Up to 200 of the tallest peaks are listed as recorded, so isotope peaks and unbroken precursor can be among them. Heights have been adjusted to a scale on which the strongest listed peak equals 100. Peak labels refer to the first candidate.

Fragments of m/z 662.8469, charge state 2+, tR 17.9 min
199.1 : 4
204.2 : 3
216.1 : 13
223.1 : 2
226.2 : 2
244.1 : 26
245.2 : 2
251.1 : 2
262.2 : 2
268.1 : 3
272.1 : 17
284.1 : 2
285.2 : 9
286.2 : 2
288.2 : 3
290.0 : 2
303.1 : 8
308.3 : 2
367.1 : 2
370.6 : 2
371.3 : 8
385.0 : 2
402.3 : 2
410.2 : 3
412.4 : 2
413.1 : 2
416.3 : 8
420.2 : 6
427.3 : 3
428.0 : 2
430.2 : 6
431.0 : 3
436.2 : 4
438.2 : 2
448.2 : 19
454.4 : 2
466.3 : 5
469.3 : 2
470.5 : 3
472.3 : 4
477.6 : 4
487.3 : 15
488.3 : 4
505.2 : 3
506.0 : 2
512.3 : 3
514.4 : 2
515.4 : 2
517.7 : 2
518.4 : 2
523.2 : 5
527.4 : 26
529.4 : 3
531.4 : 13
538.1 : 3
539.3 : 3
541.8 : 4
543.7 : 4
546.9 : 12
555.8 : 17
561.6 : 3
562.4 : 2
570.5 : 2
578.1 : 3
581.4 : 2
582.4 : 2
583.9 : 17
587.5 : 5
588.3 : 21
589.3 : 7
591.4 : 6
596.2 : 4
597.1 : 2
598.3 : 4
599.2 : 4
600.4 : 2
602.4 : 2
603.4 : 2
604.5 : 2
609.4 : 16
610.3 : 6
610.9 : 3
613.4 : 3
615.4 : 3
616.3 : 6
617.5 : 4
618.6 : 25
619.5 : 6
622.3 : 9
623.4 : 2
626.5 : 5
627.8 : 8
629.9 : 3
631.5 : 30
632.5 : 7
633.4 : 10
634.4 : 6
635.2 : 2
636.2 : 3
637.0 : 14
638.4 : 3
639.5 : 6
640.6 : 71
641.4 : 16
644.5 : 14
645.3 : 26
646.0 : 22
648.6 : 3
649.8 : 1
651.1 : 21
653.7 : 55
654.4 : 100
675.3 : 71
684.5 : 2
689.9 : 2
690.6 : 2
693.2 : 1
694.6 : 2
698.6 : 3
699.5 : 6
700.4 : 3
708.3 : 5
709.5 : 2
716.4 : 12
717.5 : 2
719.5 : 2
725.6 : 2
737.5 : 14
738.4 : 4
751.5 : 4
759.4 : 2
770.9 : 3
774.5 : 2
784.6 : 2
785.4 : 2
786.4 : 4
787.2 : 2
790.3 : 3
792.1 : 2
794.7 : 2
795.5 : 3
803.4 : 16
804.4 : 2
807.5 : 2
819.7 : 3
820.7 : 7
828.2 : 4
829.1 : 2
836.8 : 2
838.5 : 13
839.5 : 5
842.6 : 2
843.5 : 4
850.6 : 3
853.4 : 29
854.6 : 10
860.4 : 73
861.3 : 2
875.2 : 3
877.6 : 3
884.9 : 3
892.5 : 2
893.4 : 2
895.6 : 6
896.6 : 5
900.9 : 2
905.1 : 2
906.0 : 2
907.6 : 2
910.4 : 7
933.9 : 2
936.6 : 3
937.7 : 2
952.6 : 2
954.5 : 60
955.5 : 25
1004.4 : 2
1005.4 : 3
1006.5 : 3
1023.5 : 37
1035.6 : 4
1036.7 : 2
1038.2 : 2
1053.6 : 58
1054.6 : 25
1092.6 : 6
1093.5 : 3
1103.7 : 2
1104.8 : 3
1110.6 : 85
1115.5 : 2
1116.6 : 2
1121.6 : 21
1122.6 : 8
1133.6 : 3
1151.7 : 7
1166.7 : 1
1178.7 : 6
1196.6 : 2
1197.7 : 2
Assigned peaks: 204.2 y2 +GK, 430.2 y4 +PE, 487.3 y5 +G, 588.3 y6 +T, 716.4 y7 +Q, 853.4 y8 +H, 954.5 y9 +T, 1053.6 y10 +V, 527.4 y10++, 583.9 y11++ +L, 272.1 b2 +(cam)-TL, 371.3 b3 +V, 472.3 b4 +T, 609.4 b5 +H, 737.5 b6 +Q, 838.5 b7 +T, 1121.6 b10 +GPE, 1178.7 b11 +G, 454.4 b4-H2O, 591.4 b5-H2O, 244.1 a2, 653.7 prec-H2O++, 488.3 y5 M+1, 589.3 y6 M+1, 610.3 b5 M+1, 717.5 y7 M+1, 738.4 b6 M+1, 839.5 b7 M+1, 854.6 y8 M+1, 955.5 y9 M+1, 1054.6 y10 M+1, 1122.6 b10 M+1
Top candidate: (cam)-TLVTHQTGPEGK [75%]; or another sequence or form [25%]
Neutral mass: 1323.679 Da

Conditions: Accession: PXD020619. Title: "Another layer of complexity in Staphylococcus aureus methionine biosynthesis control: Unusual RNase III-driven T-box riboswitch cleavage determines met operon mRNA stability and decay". Sampled organism(s): Staphylococcus aureus subsp. aureus str. Newman. The sample: strain: Newman; material: cells; medium: chemically defined medium without methionine; treatment: methionine addition after methionine deprivation; dose: 10 mM methionine; time: 60 min after methionine addition; method: Orbitrap Elite, label-free. Digest: trypsin. Acquired with CID fragmentation. MS2 resolution: low (0.5 m/z tolerance).